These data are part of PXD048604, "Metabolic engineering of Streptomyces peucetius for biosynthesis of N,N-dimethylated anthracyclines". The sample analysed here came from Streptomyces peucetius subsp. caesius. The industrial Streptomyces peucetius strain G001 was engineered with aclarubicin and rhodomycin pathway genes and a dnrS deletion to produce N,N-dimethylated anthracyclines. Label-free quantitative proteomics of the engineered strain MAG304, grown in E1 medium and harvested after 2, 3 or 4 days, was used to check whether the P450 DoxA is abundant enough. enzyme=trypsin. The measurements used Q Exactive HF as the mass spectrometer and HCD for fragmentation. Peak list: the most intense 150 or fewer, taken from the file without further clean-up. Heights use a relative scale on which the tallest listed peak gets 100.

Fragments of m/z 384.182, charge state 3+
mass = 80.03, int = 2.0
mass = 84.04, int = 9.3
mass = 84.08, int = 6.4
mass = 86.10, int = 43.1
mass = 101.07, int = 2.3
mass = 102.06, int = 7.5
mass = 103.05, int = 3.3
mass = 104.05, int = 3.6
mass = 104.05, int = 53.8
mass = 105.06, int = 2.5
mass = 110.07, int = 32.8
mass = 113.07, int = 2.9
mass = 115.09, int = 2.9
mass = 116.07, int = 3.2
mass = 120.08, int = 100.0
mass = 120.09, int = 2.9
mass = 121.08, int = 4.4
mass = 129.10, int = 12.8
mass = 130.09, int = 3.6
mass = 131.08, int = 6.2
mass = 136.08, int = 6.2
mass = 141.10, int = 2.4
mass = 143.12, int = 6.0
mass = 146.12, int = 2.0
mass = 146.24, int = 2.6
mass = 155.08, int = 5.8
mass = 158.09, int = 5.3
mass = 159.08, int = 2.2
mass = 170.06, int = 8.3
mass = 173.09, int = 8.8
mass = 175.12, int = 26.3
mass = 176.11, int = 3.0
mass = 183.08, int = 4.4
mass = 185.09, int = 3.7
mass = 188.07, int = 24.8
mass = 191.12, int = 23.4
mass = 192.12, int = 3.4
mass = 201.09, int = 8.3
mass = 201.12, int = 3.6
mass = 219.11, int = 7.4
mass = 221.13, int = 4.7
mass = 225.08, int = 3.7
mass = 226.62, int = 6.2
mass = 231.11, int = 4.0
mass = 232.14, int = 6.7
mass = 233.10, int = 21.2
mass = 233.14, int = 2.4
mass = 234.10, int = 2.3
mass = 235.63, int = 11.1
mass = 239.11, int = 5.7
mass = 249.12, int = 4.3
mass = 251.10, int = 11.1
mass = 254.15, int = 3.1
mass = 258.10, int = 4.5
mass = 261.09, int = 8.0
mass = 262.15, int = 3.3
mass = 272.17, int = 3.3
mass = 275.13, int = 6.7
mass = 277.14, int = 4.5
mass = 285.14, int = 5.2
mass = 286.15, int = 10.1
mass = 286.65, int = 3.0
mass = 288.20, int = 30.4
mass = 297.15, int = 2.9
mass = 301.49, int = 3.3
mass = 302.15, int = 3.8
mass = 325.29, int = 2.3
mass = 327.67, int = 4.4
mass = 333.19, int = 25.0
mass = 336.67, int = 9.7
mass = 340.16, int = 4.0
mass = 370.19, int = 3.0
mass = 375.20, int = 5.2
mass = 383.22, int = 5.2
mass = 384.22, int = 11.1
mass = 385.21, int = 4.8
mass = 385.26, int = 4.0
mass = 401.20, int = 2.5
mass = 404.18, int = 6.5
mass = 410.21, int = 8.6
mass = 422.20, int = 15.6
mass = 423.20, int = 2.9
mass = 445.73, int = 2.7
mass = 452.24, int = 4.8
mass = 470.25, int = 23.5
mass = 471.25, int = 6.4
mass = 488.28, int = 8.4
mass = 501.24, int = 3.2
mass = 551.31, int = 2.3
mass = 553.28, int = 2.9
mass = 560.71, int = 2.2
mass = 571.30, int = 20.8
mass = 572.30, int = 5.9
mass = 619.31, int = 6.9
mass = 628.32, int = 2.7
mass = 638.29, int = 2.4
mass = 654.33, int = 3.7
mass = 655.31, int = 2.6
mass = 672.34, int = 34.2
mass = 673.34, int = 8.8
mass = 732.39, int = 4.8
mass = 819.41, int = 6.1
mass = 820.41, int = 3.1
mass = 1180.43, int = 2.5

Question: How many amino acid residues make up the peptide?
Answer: 10 residues long.

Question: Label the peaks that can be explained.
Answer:
mz,ion
175.12,y_1
232.14,y_2
333.19,y_3
470.25,y_4
235.63,y_4²⁺
571.30,y_5
286.15,y_5²⁺
672.34,y_6
336.67,y_6²⁺
819.41,y_7
410.21,y_7²⁺
445.73,y_8²⁺
261.09,b_2
158.09,y_1-NH3
452.24,y_4-H2O
226.62,y_4-H2O²⁺
553.28,y_5-H2O
277.14,y_5-H2O²⁺
654.33,y_6-H2O
655.31,y_6-NH3
327.67,y_6-H2O²⁺
401.20,y_7-H2O²⁺
501.24,y_9-H2O²⁺
233.10,a_2
131.08,internal TG-CO
159.08,internal TG
173.09,internal EA-CO
183.08,internal EA-H2O
191.12,internal AF-CO
201.09,internal EA
219.11,internal AF
221.13,internal FT-CO
231.11,internal FT-H2O
239.11,internal TH
249.12,internal FT
340.16,internal TTH
84.04,Imm-E-H2O
102.06,Imm-E
104.05,Imm-M
110.07,Imm-H
120.08,Imm-F
105.06,Imm-M+i
121.08,Imm-F+i
192.12,internal AF-CO+i
234.10,a_2+i
286.65,y_5²⁺+i
471.25,y_4+i
572.30,y_5+i
673.34,y_6+i
820.41,y_7+i

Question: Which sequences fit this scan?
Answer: MEAFTTHTGR [very strong, 99%]

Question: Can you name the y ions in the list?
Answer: y1, y2, y3, y4, y5, y6, y7 and y8.